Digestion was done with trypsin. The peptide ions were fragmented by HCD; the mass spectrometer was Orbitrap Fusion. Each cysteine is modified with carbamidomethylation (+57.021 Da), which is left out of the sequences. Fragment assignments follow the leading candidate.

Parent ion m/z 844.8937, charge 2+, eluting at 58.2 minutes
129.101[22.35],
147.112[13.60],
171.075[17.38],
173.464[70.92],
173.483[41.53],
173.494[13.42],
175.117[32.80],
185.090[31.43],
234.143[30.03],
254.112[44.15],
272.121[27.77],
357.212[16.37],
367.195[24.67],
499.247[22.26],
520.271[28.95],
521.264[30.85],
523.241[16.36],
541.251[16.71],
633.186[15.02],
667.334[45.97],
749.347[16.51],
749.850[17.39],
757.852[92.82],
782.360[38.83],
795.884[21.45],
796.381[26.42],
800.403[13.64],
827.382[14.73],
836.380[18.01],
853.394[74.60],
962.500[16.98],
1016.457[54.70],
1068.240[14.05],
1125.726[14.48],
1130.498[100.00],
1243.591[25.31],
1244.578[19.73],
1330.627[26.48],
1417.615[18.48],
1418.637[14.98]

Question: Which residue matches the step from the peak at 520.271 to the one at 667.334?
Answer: The step is 147.063; phenylalanine (F) has residue mass 147.068 and matches it.

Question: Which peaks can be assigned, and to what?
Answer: 147.112 y1 | 234.143 y2 | 520.271 y6 | 667.334 y7 | 782.360 y8 | 853.394 y9 | 1016.457 y10 | 1130.498 y11 | 1243.591 y12 | 1330.627 y13 | 757.852 y15²⁺ | 272.121 b3 | 836.380 b8 | 129.101 y1-H2O | 749.347 y15-NH3²⁺ | 254.112 b3-H2O | 541.251 b6-H2O | 185.090 int SP | 499.247 int PSSIN | 749.850 y15-NH3²⁺+i

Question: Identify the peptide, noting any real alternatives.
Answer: SSPSSINYADFGSAASK
Confidence: 0.99

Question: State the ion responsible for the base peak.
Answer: Peak at m/z 1130.498, assigned y11: the last 11 residues (NYADFGSAASK), charge 1+.

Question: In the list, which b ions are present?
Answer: b3 and b8.

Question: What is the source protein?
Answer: ferroxidase (ROHU_016660, A0A498NJB5), residues 467 to 483; the same sequence is also encoded elsewhere (other genes: 2).

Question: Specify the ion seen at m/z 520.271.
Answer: That's y6 at m/z 520.271, in other words the last 6 residues (GSAASK), charge 1+.